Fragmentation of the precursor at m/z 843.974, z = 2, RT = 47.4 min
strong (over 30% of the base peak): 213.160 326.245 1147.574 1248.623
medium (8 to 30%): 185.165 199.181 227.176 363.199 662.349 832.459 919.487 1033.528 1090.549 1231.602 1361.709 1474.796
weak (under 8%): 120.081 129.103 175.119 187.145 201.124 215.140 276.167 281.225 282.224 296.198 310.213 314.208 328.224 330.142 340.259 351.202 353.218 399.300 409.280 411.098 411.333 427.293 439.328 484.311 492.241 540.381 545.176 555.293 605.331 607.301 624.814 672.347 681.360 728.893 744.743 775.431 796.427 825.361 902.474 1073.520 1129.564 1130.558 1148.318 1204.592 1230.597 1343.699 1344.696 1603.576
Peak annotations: y1+ +R at 175.119; y2+ +T at 276.167; y3+ +S at 363.199; y4+ +E at 492.241; y5+ +L at 605.331; y6+ +G at 662.349; y7+ +L at 775.431; y8+ +G at 832.459; y9+ +S at 919.487; y10+ +N at 1033.528; y11+ +G at 1090.549; y12+ +G at 1147.574; y13+ +T at 1248.623; y13++ at 624.814; y14+ +I at 1361.709; y14++ at 681.360; y15+ +L at 1474.796; b2+ +VI at 213.160; b3+ +L at 326.245; b4+ +I at 439.328; b5+ +T at 540.381; y11-NH3+ at 1073.520; y12-H2O+ at 1129.564; y12-NH3+ at 1130.558; y13-NH3+ at 1231.602; y14-H2O+ at 1343.699; y14-H2O++ at 672.347; y15-H2O++ at 728.893; a2+ at 185.165; a4+ at 411.333; int. IT-CO at 187.145; int. IL-CO at 199.181; int. IT at 215.140; int. IL at 227.176; int. LIT-H2O at 310.213; int. LIT at 328.224; int. TGGN at 330.142; int. ILI at 340.259; y14-H2O+ M+1 at 1344.696
Top hit: VILITGGNSGLGLESTR (prob. 99%)
Share of listed intensity explained: 91%; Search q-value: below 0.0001; Protein: Oxidoreductase (FUG_LOCUS211536, A0A2H3HCG1); Location: 19-35; Protein's organism: Gibberella zeae; Observed mass: 1685.933 Da; Order not shown by the fragments: V1-I2

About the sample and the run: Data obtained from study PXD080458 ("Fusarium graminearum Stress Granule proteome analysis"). In terms of species, the sample is from Fusarium graminearum. The peptides come from proteins digested with trypsin. Instrument = Q Exactive.